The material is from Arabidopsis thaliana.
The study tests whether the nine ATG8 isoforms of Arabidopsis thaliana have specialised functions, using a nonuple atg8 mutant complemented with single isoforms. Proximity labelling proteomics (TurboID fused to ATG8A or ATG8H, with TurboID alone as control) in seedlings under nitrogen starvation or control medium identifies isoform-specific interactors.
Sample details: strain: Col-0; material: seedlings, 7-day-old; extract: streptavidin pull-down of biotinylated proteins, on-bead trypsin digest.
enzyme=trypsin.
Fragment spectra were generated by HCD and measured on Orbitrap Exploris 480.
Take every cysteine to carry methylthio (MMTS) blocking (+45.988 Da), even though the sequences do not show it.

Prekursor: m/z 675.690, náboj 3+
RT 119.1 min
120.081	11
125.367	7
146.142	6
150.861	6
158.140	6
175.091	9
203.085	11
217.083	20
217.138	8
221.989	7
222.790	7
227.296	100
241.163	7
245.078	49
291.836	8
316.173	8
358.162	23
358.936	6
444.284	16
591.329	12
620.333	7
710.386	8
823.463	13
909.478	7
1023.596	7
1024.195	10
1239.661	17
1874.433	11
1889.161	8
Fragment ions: 217.08 a2 | 245.08 b2 | 316.17 internal IAM | 358.16 b3 | 444.28 y4 | 620.33 y11 2+ | 710.39 y6 | 823.46 y7 | 1023.60 y9 | 1239.66 y11
Ranking:
- DELIAMITDSIIEHPVTK (strong, 90%)
Modified residues: none; Monoisotopic mass: 2024.0500 Da; Explained intensity: 41%; Bond coverage: 7 of 17; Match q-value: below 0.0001; Order not shown by the fragments: D1-E2, I4-I7, T8-D9, S10-I11, E13-H14, P15-K18